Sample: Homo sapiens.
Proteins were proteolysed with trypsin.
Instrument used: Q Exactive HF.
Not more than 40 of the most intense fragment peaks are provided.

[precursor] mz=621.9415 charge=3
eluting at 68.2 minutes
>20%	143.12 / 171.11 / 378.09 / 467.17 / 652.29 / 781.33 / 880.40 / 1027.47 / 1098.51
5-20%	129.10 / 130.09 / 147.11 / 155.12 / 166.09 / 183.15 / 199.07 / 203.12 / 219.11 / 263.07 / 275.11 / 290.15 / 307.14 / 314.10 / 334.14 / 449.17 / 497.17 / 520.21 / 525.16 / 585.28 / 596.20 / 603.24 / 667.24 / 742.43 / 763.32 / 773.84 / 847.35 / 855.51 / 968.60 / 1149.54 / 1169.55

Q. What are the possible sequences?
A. AVM[+15.9949]DDFAAFVEK[+57.0215]C[+57.0215]C[+57.0215]K
ID confidence: 0.90

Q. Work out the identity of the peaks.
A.
y1-H2O+ 129.10
y1-NH3+ 130.09
a2+ 143.12
y1+ 147.11
b2+ 171.11
int(FA) 219.11
int(M[+15.9949]D) 263.07
a3+ 290.15
y2+ 307.14
int(DFA) 334.14
int(DDFA) 449.17
y3+ 467.17
int(M[+15.9949]DDF) 525.16
y4+ 652.29
y5-H2O+ 763.32
y12++ 773.84
y5+ 781.33
y13++ 847.35
y6+ 880.40
y7+ 1027.47
y8+ 1098.51
y9+ 1169.55